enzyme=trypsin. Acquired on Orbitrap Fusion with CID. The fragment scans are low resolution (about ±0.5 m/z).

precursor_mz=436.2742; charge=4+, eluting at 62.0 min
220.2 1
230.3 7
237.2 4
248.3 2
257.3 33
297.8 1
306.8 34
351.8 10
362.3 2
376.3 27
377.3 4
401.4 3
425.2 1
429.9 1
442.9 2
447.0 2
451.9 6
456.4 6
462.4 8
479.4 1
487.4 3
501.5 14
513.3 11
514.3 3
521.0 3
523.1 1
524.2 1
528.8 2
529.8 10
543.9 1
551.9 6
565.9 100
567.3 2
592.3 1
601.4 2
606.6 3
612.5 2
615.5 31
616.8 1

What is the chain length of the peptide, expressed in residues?
Length: 9 residues.

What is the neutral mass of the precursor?
That works out to 1741.068 Da: (m/z − 1.00728) × 4.

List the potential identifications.
[+229.1629]-K[+229.1629]DVTVEVHK[+229.1629] [confident, 99%]

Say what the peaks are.
565.9 [b6++], 306.8 [y3++], 257.3 [y2++], 615.5 [b7++], 376.3 [y1], 501.5 [b5++], 513.3 [y2], 351.8 [b2++], 462.4 [y6-H2O++], 451.9 [b4++], 377.3 [y1 M+1], 521.0 [y7++], 514.3 [y2 M+1], 401.4 [b3++]

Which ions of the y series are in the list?
y1, y2, y3 and y7.